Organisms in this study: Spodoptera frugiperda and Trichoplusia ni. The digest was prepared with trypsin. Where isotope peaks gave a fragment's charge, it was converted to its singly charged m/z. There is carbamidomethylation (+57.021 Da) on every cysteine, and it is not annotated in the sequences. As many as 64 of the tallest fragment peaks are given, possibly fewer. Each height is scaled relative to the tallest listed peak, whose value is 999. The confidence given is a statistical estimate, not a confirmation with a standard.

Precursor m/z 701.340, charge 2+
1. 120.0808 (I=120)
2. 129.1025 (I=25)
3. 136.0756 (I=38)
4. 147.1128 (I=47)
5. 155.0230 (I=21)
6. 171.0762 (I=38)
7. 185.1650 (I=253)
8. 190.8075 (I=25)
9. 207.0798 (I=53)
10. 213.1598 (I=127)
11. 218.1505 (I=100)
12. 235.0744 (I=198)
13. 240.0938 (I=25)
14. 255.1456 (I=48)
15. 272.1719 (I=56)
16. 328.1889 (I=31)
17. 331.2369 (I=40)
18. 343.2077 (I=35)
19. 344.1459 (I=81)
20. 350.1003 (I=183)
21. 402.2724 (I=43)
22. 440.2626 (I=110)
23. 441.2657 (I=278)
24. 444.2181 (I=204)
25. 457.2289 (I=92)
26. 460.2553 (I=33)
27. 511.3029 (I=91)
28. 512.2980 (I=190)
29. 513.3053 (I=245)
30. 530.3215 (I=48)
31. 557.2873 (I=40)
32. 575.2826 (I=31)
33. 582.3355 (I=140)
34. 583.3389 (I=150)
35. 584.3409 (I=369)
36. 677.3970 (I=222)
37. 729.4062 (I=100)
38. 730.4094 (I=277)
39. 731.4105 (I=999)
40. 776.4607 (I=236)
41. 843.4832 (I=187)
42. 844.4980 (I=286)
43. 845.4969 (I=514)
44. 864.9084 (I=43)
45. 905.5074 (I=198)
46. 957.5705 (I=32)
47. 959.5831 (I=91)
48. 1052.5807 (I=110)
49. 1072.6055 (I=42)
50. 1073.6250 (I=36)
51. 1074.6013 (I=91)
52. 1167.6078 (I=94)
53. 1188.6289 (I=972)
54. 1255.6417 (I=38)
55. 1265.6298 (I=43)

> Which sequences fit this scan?
1. M(+15.99)SDFEVFQALAK (confidence 0.99)

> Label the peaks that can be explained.
120.0808 = immonium F, 129.1025 = y1-H2O, 147.1128 = y1, 171.0762 = b2-CH4SO, 207.0798 = a2, 218.1505 = y2, 235.0744 = b2, 331.2369 = y3, 350.1003 = b3, 402.2724 = y4, 460.2553 = internal FQAL, 513.3053 = y5-NH3, 530.3215 = y5, 677.3970 = y6, 776.4607 = y7, 905.5074 = y8, 1052.5807 = y9, 1167.6078 = y10

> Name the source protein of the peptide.
5'-AMP-activated protein kinase subunit beta-1 (LOC118265089, A0A2H1X3J5, Spodoptera frugiperda), residues 174 to 185 (shared; other genes: 1).

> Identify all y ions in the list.
y1, y2, y3, y4, y5, y6, y7, y8, y9 and y10.